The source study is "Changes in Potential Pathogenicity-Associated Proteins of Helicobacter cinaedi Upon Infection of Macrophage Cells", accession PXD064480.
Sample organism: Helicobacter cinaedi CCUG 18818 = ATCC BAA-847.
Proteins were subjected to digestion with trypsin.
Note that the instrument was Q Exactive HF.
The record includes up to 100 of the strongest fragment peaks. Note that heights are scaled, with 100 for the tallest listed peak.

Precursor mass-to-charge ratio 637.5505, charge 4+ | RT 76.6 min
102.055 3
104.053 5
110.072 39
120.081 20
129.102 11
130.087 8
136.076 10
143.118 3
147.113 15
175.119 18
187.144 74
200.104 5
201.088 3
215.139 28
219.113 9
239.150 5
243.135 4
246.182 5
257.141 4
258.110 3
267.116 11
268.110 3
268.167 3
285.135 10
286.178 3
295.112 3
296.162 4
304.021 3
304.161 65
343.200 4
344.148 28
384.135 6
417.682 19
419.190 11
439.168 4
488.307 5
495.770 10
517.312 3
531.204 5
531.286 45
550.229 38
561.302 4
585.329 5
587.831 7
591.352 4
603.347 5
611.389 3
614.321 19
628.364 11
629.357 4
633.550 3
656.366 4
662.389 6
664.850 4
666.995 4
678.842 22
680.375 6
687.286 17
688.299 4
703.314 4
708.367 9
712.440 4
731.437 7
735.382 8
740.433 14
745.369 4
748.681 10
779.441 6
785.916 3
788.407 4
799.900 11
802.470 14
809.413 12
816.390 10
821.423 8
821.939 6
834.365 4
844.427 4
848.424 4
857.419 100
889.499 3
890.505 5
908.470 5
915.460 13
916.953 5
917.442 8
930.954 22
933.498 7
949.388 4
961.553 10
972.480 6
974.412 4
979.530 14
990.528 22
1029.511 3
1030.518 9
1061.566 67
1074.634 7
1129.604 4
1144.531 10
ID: VREILEERSDEIEDFHMDER
Match probability: 99%
Modified residues: none; Elemental formula: C106H167N31O40S; Calculated mass: 2546.1707 Da; Explained intensity: 47%; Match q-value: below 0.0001; Residues the ladder does not order: V1-L5, E7-D10
Interpreted peaks:
857.419: b14++
304.161: y2
110.072: H immonium
550.229: y4
215.139: internal-EI-CO
344.148: y5++
930.954: b15++
678.842: b11++
120.081: b2-NH3++
417.682: y6++
614.321: b10++
175.119: y1
687.286: y5
740.433: b6
799.900: b13++
419.190: y3
285.135: internal-FH
748.681: b18+++
735.382: b12++
384.135: internal-HMD
239.150: b2-NH3
104.053: M immonium
531.204: y8-NH3++
949.388: y7
834.365: y6
243.135: internal-EI
712.440: a6
257.141: internal-FH-CO
611.389: b5
102.055: E immonium
Probably mixed in: MDGYTFASEVR, 2+, precursor 638.29. Ions: y5 561.302, y6 708.367, y7 809.413, y8 972.480, y10 1144.531